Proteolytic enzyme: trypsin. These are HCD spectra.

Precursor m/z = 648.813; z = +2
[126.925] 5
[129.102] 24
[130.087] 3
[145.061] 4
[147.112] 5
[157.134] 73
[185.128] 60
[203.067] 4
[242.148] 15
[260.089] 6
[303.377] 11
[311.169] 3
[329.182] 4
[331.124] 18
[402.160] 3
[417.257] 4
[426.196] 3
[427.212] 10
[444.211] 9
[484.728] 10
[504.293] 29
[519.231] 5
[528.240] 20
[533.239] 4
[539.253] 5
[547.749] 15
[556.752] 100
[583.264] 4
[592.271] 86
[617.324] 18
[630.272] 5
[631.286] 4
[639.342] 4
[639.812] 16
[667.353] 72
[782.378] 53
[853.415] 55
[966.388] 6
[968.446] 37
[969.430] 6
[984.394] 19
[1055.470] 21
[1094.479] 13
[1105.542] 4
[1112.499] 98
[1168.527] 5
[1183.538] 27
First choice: LAGSDADYSNRK
Chance of being right: 99%
Modifications: none
Bond coverage: 10 of 11
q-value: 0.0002
Measured neutral mass: 1295.611 Da
Assignments: 556.75 -> y10^2, 1112.50 -> y10, 592.27 -> y11^2, 157.13 -> a2, 667.35 -> y5, 185.13 -> b2, 853.42 -> y7, 782.38 -> y6, 968.45 -> y8, 504.29 -> y4, 1183.54 -> y11, 129.10 -> y1-H2O, 1055.47 -> y9, 528.24 -> y9^2, 331.12 -> int AGSD, 639.81 -> prec-H2O^2, 547.75 -> y10-H2O^2, 242.15 -> b3, 1094.48 -> y10-H2O, 484.73 -> y8^2, 427.21 -> y7^2, 444.21 -> b5, 260.09 -> int GSD, 630.27 -> b7, 519.23 -> y9-H2O^2, 147.11 -> y1, 583.26 -> y11-H2O^2, 145.06 -> int GS, 329.18 -> b4, 417.26 -> y3, 203.07 -> int SD, 426.20 -> b5-H2O, 311.17 -> b4-H2O, 130.09 -> y1-NH3